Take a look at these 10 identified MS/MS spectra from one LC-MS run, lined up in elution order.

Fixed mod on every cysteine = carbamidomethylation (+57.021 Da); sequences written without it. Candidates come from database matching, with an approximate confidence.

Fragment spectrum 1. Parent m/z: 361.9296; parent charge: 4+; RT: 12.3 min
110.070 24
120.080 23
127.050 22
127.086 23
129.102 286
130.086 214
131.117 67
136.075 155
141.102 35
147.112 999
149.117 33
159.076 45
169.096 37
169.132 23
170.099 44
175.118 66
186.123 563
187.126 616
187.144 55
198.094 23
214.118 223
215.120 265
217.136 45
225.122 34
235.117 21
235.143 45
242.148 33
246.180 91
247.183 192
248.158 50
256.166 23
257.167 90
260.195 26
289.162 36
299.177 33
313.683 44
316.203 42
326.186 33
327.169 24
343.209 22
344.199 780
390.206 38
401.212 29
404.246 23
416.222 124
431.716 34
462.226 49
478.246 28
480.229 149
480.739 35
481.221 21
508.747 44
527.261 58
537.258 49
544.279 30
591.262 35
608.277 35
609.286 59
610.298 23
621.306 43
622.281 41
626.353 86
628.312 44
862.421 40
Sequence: VGNTGGPPHTHGASR (90%)
Molecular formula: C59H93N23O20
Calculated monoisotopic mass: 1443.6967 Da
Measured neutral mass: 1443.689 Da
Peaks accounted for:
110.070 24 H immonium
120.080 23 ?
127.050 22 ?
127.086 23 ?
129.102 286 a2
130.086 214 ?
131.117 67 ?
136.075 155 ?
141.102 35 ?
147.112 999 ?
149.117 33 ?
159.076 45 ?
169.096 37 ?
169.132 23 ?
170.099 44 ?
175.118 66 y1
186.123 563 ?
187.126 616 ?
187.144 55 ?
198.094 23 ?
214.118 223 ?
215.120 265 ?
217.136 45 ?
225.122 34 ?
235.117 21 ?
235.143 45 ?
242.148 33 ?
246.180 91 ?
247.183 192 ?
248.158 50 ?
256.166 23 ?
257.167 90 ?
260.195 26 ?
289.162 36 ?
299.177 33 ?
313.683 44 ?
316.203 42 ?
326.186 33 ?
327.169 24 ?
343.209 22 ?
344.199 780 ?
390.206 38 y4
401.212 29 ?
404.246 23 ?
416.222 124 ?
431.716 34 y8++
462.226 49 ?
478.246 28 ?
480.229 149 ?
480.739 35 ?
481.221 21 ?
508.747 44 y10++
527.261 58 y5
537.258 49 y11++
544.279 30 ?
591.262 35 ?
608.277 35 ?
609.286 59 ?
610.298 23 y6-H2O
621.306 43 ?
622.281 41 ?
626.353 86 ?
628.312 44 y6
862.421 40 y8

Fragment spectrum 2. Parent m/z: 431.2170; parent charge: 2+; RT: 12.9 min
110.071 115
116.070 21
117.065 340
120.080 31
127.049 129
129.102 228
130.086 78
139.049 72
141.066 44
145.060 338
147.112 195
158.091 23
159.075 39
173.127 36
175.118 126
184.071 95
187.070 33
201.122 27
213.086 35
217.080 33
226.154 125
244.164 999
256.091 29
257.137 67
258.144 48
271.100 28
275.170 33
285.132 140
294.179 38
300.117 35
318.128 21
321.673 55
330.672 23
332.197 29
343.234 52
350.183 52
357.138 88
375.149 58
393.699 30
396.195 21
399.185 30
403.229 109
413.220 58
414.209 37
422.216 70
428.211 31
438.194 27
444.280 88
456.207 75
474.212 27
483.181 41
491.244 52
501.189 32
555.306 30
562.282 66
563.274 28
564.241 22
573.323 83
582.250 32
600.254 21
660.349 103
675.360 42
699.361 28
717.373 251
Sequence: GSGSETVPK (99%)
Molecular formula: C35H60N10O15
Calculated monoisotopic mass: 860.4240 Da
Measured neutral mass: 860.419 Da
Peaks accounted for:
110.071 115 ?
116.070 21 ?
117.065 340 a2
120.080 31 ?
127.049 129 b2-H2O
129.102 228 y1-H2O
130.086 78 y1-NH3
139.049 72 ?
141.066 44 ?
145.060 338 b2
147.112 195 y1
158.091 23 ?
159.075 39 ?
173.127 36 internal TV-CO
175.118 126 ?
184.071 95 b3-H2O
187.070 33 ?
201.122 27 internal TV
213.086 35 ?
217.080 33 internal SE
226.154 125 y2-H2O
244.164 999 y2
256.091 29 ?
257.137 67 ?
258.144 48 ?
271.100 28 b4-H2O
275.170 33 ?
285.132 140 ?
294.179 38 ?
300.117 35 internal SET-H2O
318.128 21 internal SET
321.673 55 y6-H2O++
330.672 23 ?
332.197 29 ?
343.234 52 y3
350.183 52 y7-H2O++
357.138 88 ?
375.149 58 internal GSET
393.699 30 y8-H2O++
396.195 21 ?
399.185 30 ?
403.229 109 ?
413.220 58 ?
414.209 37 ?
422.216 70 p-H2O++
428.211 31 ?
438.194 27 ?
444.280 88 y4
456.207 75 ?
474.212 27 ?
483.181 41 ?
491.244 52 ?
501.189 32 b6-H2O
555.306 30 y5-H2O
562.282 66 ?
563.274 28 ?
564.241 22 ?
573.323 83 y5
582.250 32 ?
600.254 21 b7-H2O
660.349 103 y6
675.360 42 ?
699.361 28 y7-H2O
717.373 251 y7

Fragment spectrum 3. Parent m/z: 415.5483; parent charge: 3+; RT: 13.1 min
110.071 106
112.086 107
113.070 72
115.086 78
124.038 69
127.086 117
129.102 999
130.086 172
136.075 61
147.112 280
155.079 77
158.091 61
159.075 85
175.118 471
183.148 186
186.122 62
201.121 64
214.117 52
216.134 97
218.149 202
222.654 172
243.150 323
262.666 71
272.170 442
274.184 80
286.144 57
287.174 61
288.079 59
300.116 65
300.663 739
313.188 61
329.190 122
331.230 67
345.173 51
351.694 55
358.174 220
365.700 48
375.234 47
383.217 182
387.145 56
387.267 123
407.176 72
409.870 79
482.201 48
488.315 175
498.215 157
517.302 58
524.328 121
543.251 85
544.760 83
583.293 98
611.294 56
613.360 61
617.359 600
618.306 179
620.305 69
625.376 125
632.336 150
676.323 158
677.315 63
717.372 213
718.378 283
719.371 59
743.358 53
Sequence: REQEEELRR (90%)
Molecular formula: C49H85N19O19
Calculated monoisotopic mass: 1243.6269 Da
Measured neutral mass: 1243.623 Da
Peaks accounted for:
110.071 106 ?
112.086 107 R-NH3 immonium
113.070 72 ?
115.086 78 ?
124.038 69 ?
127.086 117 ?
129.102 999 ?
130.086 172 ?
136.075 61 ?
147.112 280 ?
155.079 77 ?
158.091 61 y1-NH3
159.075 85 ?
175.118 471 y1
183.148 186 ?
186.122 62 ?
201.121 64 ?
214.117 52 ?
216.134 97 ?
218.149 202 ?
222.654 172 y3++
243.150 323 ?
262.666 71 ?
272.170 442 ?
274.184 80 ?
286.144 57 b2
287.174 61 y4++
288.079 59 ?
300.116 65 ?
300.663 739 ?
313.188 61 ?
329.190 122 ?
331.230 67 ?
345.173 51 ?
351.694 55 y5++
358.174 220 ?
365.700 48 ?
375.234 47 ?
383.217 182 ?
387.145 56 ?
387.267 123 ?
407.176 72 ?
409.870 79 p-NH3+++
482.201 48 ?
488.315 175 ?
498.215 157 ?
517.302 58 ?
524.328 121 ?
543.251 85 b4
544.760 83 y8++
583.293 98 ?
611.294 56 ?
613.360 61 ?
617.359 600 ?
618.306 179 ?
620.305 69 ?
625.376 125 ?
632.336 150 ?
676.323 158 ?
677.315 63 ?
717.372 213 ?
718.378 283 ?
719.371 59 ?
743.358 53 ?

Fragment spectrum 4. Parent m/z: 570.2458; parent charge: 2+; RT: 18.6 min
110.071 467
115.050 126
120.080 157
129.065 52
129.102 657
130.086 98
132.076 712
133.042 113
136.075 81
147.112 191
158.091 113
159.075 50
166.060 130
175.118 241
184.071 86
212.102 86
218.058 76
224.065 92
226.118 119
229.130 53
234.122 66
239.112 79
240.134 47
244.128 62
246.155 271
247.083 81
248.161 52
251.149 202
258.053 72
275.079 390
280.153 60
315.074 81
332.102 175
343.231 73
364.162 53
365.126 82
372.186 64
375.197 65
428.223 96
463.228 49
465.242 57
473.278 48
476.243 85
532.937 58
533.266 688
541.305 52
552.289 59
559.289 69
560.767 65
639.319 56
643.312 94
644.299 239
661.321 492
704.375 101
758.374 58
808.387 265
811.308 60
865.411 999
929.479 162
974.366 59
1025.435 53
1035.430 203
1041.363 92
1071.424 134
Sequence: NCGFQGTEAR (99%)
Molecular formula: C45H70N16O17S
Calculated monoisotopic mass: 1138.4826 Da
Measured neutral mass: 1138.477 Da
Peaks accounted for:
110.071 467 ?
115.050 126 ?
120.080 157 F immonium
129.065 52 ?
129.102 657 ?
130.086 98 ?
132.076 712 ?
133.042 113 C(cam) immonium
136.075 81 ?
147.112 191 ?
158.091 113 y1-NH3
159.075 50 internal GT
166.060 130 ?
175.118 241 y1
184.071 86 ?
212.102 86 ?
218.058 76 internal CG
224.065 92 ?
226.118 119 ?
229.130 53 y2-NH3
234.122 66 ?
239.112 79 ?
240.134 47 ?
244.128 62 ?
246.155 271 y2
247.083 81 a2
248.161 52 ?
251.149 202 ?
258.053 72 b2-NH3
275.079 390 b2
280.153 60 ?
315.074 81 b3-NH3
332.102 175 b3
343.231 73 ?
364.162 53 ?
365.126 82 internal CGF
372.186 64 ?
375.197 65 y3
428.223 96 ?
463.228 49 ?
465.242 57 ?
473.278 48 ?
476.243 85 y4
532.937 58 ?
533.266 688 y5
541.305 52 ?
552.289 59 ?
559.289 69 ?
560.767 65 ?
639.319 56 ?
643.312 94 y6-H2O
644.299 239 y6-NH3
661.321 492 y6
704.375 101 ?
758.374 58 ?
808.387 265 y7
811.308 60 ?
865.411 999 y8
929.479 162 ?
974.366 59 ?
1025.435 53 y9
1035.430 203 ?
1041.363 92 ?
1071.424 134 ?
Probable co-eluting peptide: DKQPNAQPQYLHGSK, 3+, precursor 570.95. Ions: y1 147.112, b2 244.128, b3 372.186, y4 428.223, y5 541.305, y8 929.479

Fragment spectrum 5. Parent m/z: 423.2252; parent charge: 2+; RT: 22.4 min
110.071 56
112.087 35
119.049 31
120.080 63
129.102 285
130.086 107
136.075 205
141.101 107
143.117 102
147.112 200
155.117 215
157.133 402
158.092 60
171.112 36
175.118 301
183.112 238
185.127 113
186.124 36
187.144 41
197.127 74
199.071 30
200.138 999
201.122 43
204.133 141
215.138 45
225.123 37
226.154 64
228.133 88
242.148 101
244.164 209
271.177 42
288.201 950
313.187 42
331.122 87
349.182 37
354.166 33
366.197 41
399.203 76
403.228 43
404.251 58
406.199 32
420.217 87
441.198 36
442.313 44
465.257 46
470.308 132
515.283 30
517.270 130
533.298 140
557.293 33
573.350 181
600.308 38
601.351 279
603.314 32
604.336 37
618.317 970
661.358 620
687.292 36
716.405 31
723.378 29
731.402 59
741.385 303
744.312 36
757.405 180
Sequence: NITNDIR (98%)
Molecular formula: C34H60N12O13
Calculated monoisotopic mass: 844.4403 Da
Measured neutral mass: 844.436 Da
Peaks accounted for:
110.071 56 ?
112.087 35 R-NH3 immonium
119.049 31 ?
120.080 63 ?
129.102 285 ?
130.086 107 ?
136.075 205 ?
141.101 107 ?
143.117 102 ?
147.112 200 ?
155.117 215 ?
157.133 402 ?
158.092 60 y1-NH3
171.112 36 ?
175.118 301 y1
183.112 238 ?
185.127 113 ?
186.124 36 ?
187.144 41 ?
197.127 74 ?
199.071 30 ?
200.138 999 a2
201.122 43 ?
204.133 141 ?
215.138 45 ?
225.123 37 ?
226.154 64 ?
228.133 88 b2
242.148 101 ?
244.164 209 ?
271.177 42 y2-NH3
288.201 950 y2
313.187 42 ?
331.122 87 internal TND
349.182 37 ?
354.166 33 ?
366.197 41 ?
399.203 76 ?
403.228 43 y3
404.251 58 ?
406.199 32 ?
420.217 87 ?
441.198 36 ?
442.313 44 ?
465.257 46 ?
470.308 132 ?
515.283 30 ?
517.270 130 y4
533.298 140 ?
557.293 33 ?
573.350 181 ?
600.308 38 y5-H2O
601.351 279 ?
603.314 32 ?
604.336 37 ?
618.317 970 y5
661.358 620 ?
687.292 36 ?
716.405 31 ?
723.378 29 ?
731.402 59 y6
741.385 303 ?
744.312 36 ?
757.405 180 ?
Probable co-eluting peptide: AIGALASSR, 2+, precursor 423.24. Ions: b2 185.127, b3 242.148, b4 313.187, y3 349.182, y4 420.217, y5 533.298, y6 604.336, y7 661.358

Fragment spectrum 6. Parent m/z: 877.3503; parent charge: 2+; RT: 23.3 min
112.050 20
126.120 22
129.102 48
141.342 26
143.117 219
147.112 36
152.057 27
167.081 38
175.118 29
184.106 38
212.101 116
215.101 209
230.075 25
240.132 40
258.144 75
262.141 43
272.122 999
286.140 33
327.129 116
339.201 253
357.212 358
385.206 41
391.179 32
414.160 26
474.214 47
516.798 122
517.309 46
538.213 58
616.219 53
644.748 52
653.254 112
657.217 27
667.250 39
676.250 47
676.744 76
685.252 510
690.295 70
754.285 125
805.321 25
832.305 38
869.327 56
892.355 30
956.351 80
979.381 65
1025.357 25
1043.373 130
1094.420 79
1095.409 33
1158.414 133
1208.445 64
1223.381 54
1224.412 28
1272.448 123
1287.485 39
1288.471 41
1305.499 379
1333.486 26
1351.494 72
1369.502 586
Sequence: VDGIPNDSSDSEM(ox)EDK (99%)
Molecular formula: C68H108N18O34S
Calculated monoisotopic mass: 1752.6996 Da
Measured neutral mass: 1752.686 Da
Peaks accounted for:
112.050 20 ?
126.120 22 ?
129.102 48 y1-H2O
141.342 26 ?
143.117 219 ?
147.112 36 y1
152.057 27 ?
167.081 38 ?
175.118 29 ?
184.106 38 internal PN-CO
212.101 116 internal PN
215.101 209 b2
230.075 25 internal ND
240.132 40 ?
258.144 75 ?
262.141 43 y2
272.122 999 b3
286.140 33 internal DGI
327.129 116 internal PND
339.201 253 ?
357.212 358 a4
385.206 41 b4
391.179 32 y3
414.160 26 internal PNDS
474.214 47 y4-CH4SO
516.798 122 ?
517.309 46 ?
538.213 58 y4
616.219 53 internal PNDSSD
644.748 52 ?
653.254 112 y12-CH4SO++
657.217 27 ?
667.250 39 y5
676.250 47 y12-H2O++
676.744 76 y12-NH3++
685.252 510 y12++
690.295 70 y6-CH4SO
754.285 125 y6
805.321 25 y7-CH4SO
832.305 38 ?
869.327 56 y7
892.355 30 ?
956.351 80 y8
979.381 65 y9-CH4SO
1025.357 25 y9-H2O
1043.373 130 y9
1094.420 79 ?
1095.409 33 ?
1158.414 133 y10
1208.445 64 y11-CH4SO
1223.381 54 ?
1224.412 28 ?
1272.448 123 y11
1287.485 39 ?
1288.471 41 ?
1305.499 379 y12-CH4SO
1333.486 26 ?
1351.494 72 y12-H2O
1369.502 586 y12

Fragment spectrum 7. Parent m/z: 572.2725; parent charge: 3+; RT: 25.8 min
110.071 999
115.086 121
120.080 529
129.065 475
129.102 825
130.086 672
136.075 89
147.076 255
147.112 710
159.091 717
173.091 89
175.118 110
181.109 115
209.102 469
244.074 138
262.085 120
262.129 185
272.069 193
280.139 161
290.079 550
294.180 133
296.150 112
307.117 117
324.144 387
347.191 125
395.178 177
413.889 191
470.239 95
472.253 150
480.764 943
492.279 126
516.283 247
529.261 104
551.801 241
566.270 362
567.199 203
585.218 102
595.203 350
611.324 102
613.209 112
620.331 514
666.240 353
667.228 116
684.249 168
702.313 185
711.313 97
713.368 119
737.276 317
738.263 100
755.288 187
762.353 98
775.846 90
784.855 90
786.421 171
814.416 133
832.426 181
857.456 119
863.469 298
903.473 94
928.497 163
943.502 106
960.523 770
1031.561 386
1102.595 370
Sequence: ECWHAAPSQRPTFK (99%)
Molecular formula: C76H111N23O21S
Calculated monoisotopic mass: 1713.8046 Da
Measured neutral mass: 1713.796 Da
Peaks accounted for:
110.071 999 H immonium
115.086 121 ?
120.080 529 F immonium
129.065 475 ?
129.102 825 y1-H2O
130.086 672 y1-NH3
136.075 89 ?
147.076 255 ?
147.112 710 y1
159.091 717 W immonium
173.091 89 ?
175.118 110 ?
181.109 115 internal HA-CO
209.102 469 internal HA
244.074 138 ?
262.085 120 a2
262.129 185 ?
272.069 193 b2-H2O
280.139 161 internal HAA
290.079 550 b2
294.180 133 y2
296.150 112 internal WH-CO
307.117 117 ?
324.144 387 internal WH
347.191 125 ?
395.178 177 internal WHA
413.889 191 y11+++
470.239 95 ?
472.253 150 y8-NH3++
480.764 943 y8++
492.279 126 y4
516.283 247 y9++
529.261 104 y13+++
551.801 241 y10++
566.270 362 p-H2O+++
567.199 203 ?
585.218 102 a4
595.203 350 b4-H2O
611.324 102 y11-H2O++
613.209 112 b4
620.331 514 y11++
666.240 353 b5-H2O
667.228 116 ?
684.249 168 b5
702.313 185 b12-H2O++
711.313 97 b12++
713.368 119 y12++
737.276 317 b6-H2O
738.263 100 ?
755.288 187 b6
762.353 98 ?
775.846 90 b13-H2O++
784.855 90 b13++
786.421 171 ?
814.416 133 ?
832.426 181 ?
857.456 119 ?
863.469 298 y7
903.473 94 ?
928.497 163 ?
943.502 106 y8-NH3
960.523 770 y8
1031.561 386 y9
1102.595 370 y10

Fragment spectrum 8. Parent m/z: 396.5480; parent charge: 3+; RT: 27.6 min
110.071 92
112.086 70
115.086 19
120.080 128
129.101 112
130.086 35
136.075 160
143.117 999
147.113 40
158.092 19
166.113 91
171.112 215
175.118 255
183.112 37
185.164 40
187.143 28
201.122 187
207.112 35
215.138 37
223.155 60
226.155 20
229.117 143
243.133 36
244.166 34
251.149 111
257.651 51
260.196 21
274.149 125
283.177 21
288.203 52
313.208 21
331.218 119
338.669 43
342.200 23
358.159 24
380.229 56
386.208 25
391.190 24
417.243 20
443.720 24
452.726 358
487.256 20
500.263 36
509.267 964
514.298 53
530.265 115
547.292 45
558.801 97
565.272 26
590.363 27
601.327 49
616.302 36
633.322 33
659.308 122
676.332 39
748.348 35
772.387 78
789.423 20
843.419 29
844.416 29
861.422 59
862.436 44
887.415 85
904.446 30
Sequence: AVLDLESERR (99%)
Molecular formula: C49H86N16O18
Calculated monoisotopic mass: 1186.6306 Da
Measured neutral mass: 1186.622 Da
Peaks accounted for:
110.071 92 ?
112.086 70 R-NH3 immonium
115.086 19 ?
120.080 128 ?
129.101 112 ?
130.086 35 ?
136.075 160 ?
143.117 999 a2
147.113 40 ?
158.092 19 y1-NH3
166.113 91 y2++
171.112 215 b2
175.118 255 y1
183.112 37 ?
185.164 40 ?
187.143 28 ?
201.122 187 internal LD-CO
207.112 35 ?
215.138 37 internal LE-CO
223.155 60 ?
226.155 20 ?
229.117 143 internal LD
243.133 36 internal LE
244.166 34 ?
251.149 111 ?
257.651 51 ?
260.196 21 ?
274.149 125 y4++
283.177 21 ?
288.203 52 ?
313.208 21 y2-H2O
331.218 119 y2
338.669 43 y5++
342.200 23 internal LDL
358.159 24 internal DLE
380.229 56 ?
386.208 25 y6-H2O++
391.190 24 ?
417.243 20 ?
443.720 24 y7-H2O++
452.726 358 y7++
487.256 20 ?
500.263 36 y8-H2O++
509.267 964 y8++
514.298 53 ?
530.265 115 y4-NH3
547.292 45 y4
558.801 97 y9++
565.272 26 ?
590.363 27 ?
601.327 49 ?
616.302 36 ?
633.322 33 ?
659.308 122 y5-NH3
676.332 39 y5
748.348 35 ?
772.387 78 y6-NH3
789.423 20 y6
843.419 29 ?
844.416 29 ?
861.422 59 ?
862.436 44 ?
887.415 85 y7-NH3
904.446 30 y7

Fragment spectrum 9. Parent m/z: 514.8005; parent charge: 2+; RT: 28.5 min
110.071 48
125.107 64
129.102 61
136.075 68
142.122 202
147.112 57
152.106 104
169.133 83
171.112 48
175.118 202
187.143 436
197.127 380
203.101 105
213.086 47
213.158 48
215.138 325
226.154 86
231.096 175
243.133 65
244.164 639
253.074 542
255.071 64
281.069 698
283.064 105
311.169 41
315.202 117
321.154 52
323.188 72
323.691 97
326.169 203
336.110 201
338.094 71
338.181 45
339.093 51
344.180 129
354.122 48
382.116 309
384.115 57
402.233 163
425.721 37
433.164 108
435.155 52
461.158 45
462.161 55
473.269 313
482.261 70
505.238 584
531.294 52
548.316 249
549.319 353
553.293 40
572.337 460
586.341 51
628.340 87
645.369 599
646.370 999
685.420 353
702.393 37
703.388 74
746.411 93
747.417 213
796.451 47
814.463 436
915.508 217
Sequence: LTEIVASAPK (99%)
Molecular formula: C46H81N11O15
Calculated monoisotopic mass: 1027.5914 Da
Measured neutral mass: 1027.586 Da
Peaks accounted for:
110.071 48 ?
125.107 64 ?
129.102 61 y1-H2O
136.075 68 ?
142.122 202 ?
147.112 57 y1
152.106 104 ?
169.133 83 ?
171.112 48 ?
175.118 202 ?
187.143 436 a2
197.127 380 b2-H2O
203.101 105 ?
213.086 47 ?
213.158 48 ?
215.138 325 b2
226.154 86 y2-H2O
231.096 175 ?
243.133 65 ?
244.164 639 y2
253.074 542 ?
255.071 64 ?
281.069 698 ?
283.064 105 ?
311.169 41 ?
315.202 117 y3
321.154 52 ?
323.188 72 ?
323.691 97 ?
326.169 203 b3-H2O
336.110 201 ?
338.094 71 ?
338.181 45 ?
339.093 51 ?
344.180 129 b3
354.122 48 ?
382.116 309 ?
384.115 57 ?
402.233 163 y4
425.721 37 ?
433.164 108 ?
435.155 52 ?
461.158 45 ?
462.161 55 ?
473.269 313 y5
482.261 70 ?
505.238 584 ?
531.294 52 ?
548.316 249 ?
549.319 353 ?
553.293 40 ?
572.337 460 y6
586.341 51 ?
628.340 87 ?
645.369 599 ?
646.370 999 ?
685.420 353 y7
702.393 37 ?
703.388 74 ?
746.411 93 ?
747.417 213 ?
796.451 47 y8-H2O
814.463 436 y8
915.508 217 y9

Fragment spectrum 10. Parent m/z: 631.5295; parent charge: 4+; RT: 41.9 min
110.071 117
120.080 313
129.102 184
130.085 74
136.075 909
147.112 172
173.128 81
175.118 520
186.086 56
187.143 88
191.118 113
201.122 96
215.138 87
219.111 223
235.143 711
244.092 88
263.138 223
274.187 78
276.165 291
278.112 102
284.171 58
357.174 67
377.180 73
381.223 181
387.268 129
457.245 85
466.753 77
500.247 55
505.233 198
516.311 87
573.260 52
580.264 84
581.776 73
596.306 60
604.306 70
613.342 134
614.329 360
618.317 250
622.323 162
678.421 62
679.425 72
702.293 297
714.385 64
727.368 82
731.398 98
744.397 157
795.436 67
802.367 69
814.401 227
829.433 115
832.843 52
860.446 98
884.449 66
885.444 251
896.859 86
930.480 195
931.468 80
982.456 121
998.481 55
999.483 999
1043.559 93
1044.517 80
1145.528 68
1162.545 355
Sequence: KREEGSDIEDEDMEELLNDTR (90%)
Molecular formula: C100H163N29O45S
Calculated monoisotopic mass: 2522.1079 Da
Measured neutral mass: 2522.089 Da
Peaks accounted for:
110.071 117 ?
120.080 313 ?
129.102 184 ?
130.085 74 ?
136.075 909 ?
147.112 172 ?
173.128 81 ?
175.118 520 y1
186.086 56 ?
187.143 88 ?
191.118 113 ?
201.122 96 ?
215.138 87 ?
219.111 223 ?
235.143 711 ?
244.092 88 ?
263.138 223 b4-H2O++
274.187 78 ?
276.165 291 y2
278.112 102 ?
284.171 58 ?
357.174 67 ?
377.180 73 ?
381.223 181 ?
387.268 129 ?
457.245 85 ?
466.753 77 ?
500.247 55 ?
505.233 198 y4
516.311 87 ?
573.260 52 ?
580.264 84 b10++
581.776 73 ?
596.306 60 ?
604.306 70 ?
613.342 134 ?
614.329 360 ?
618.317 250 y5
622.323 162 ?
678.421 62 ?
679.425 72 ?
702.293 297 b12++
714.385 64 y6-NH3
727.368 82 ?
731.398 98 y6
744.397 157 ?
795.436 67 ?
802.367 69 b7
814.401 227 ?
829.433 115 ?
832.843 52 ?
860.446 98 y7
884.449 66 ?
885.444 251 ?
896.859 86 b15++
930.480 195 ?
931.468 80 ?
982.456 121 ?
998.481 55 ?
999.483 999 ?
1043.559 93 ?
1044.517 80 ?
1145.528 68 ?
1162.545 355 ?

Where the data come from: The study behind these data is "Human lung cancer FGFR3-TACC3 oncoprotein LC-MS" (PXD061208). This sample is of Homo sapiens origin. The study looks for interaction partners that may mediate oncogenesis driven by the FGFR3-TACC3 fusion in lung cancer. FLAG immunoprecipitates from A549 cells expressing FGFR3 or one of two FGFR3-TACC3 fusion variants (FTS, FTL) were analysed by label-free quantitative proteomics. Recorded for this sample: strain: A549; material: cell lysate immunoprecipitate; genotype: FGFR3 overexpression; extract: anti-FLAG immunoprecipitation. Digest: trypsin. The fragmentation method was HCD, and the measurements were made on Orbitrap Exploris 480.